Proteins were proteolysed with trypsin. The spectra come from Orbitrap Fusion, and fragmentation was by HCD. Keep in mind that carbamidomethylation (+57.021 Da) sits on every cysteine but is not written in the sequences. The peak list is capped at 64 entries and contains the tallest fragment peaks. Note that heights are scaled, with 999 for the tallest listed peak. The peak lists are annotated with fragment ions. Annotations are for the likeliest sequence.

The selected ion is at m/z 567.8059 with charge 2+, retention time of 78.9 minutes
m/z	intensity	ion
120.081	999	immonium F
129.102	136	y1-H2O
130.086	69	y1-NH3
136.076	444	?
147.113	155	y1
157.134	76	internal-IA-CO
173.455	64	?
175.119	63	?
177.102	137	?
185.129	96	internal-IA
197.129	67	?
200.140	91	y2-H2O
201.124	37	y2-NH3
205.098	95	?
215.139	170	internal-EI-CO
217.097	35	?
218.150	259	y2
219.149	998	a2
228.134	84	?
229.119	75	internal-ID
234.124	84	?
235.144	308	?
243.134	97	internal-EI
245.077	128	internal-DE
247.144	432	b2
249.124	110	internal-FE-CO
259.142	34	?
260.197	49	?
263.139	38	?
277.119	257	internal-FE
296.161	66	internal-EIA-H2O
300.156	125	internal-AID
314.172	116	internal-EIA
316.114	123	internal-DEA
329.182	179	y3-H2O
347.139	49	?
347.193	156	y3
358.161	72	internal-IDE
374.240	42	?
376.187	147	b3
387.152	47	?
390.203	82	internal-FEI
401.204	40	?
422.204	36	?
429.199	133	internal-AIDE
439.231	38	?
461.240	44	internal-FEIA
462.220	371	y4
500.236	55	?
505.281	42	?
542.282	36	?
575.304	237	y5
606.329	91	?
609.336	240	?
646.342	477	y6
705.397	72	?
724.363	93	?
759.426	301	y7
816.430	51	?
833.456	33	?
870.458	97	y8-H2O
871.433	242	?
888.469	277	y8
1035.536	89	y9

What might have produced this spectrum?
VFEIAIDEAK (confidence 99%)